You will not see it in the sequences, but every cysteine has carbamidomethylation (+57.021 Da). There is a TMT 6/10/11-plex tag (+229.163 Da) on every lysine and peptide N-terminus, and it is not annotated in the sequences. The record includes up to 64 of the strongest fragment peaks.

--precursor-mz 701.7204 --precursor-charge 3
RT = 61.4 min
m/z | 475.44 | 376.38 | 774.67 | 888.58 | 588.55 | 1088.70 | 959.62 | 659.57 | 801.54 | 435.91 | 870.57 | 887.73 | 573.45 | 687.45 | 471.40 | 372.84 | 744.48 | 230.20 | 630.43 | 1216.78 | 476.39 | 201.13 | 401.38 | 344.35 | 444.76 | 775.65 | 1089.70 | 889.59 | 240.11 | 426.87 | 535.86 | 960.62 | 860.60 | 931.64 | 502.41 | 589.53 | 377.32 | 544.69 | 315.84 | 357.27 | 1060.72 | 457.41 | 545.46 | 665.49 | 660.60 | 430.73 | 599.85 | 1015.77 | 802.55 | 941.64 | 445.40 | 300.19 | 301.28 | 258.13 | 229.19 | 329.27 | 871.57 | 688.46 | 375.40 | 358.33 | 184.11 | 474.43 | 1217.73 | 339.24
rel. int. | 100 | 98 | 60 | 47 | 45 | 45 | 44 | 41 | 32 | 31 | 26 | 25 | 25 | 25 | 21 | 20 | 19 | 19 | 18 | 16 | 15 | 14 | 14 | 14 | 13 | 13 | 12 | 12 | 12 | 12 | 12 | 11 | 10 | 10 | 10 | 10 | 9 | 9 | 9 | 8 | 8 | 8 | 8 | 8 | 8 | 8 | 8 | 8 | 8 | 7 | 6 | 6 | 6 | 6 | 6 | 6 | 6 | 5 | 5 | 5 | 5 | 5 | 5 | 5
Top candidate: AGSGAGGGGSAEQLDALVK
Assignment confidence: 99%
Molecular formula: C83[13C]8H153N23[15N]2O31
Calculated monoisotopic mass: 2102.1373 Da
Share of listed intensity explained: 84%
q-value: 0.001
Neutral mass: 2102.139 Da
Fragment annotation:
376.38,y1
475.44,y2
588.55,y3
659.57,y4
774.67,y5
887.73,y6
1015.77,y7
445.40,b3
502.41,b4
573.45,b5
630.43,b6
315.84,b6(2+)
687.45,b7
344.35,b7(2+)
744.48,b8
372.84,b8(2+)
401.38,b9(2+)
888.58,b10
959.62,b11
1088.70,b12
1216.78,b13
665.49,b14(2+)
457.41,y2-H2O
870.57,b10-H2O
435.91,b10-H2O(2+)
941.64,b11-H2O
471.40,b11-H2O(2+)
535.86,b12-H2O(2+)
474.43,a4
444.76,b10(2+) or y6(2+)
801.54,b9 or y15(2+)
377.32,y1 13C
476.39,y2 13C
589.53,y3 13C
660.60,y4 13C
688.46,b7 13C
775.65,y5 13C
871.57,b10-H2O 13C
889.59,b10 13C
960.62,b11 13C
1089.70,b12 13C
1217.73,b13 13C

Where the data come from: Taxon: Homo sapiens. The sample was digested using trypsin. Mass spectrometer: Orbitrap Fusion. Fragmentation method: HCD. Fragment tolerance: 0.5 m/z.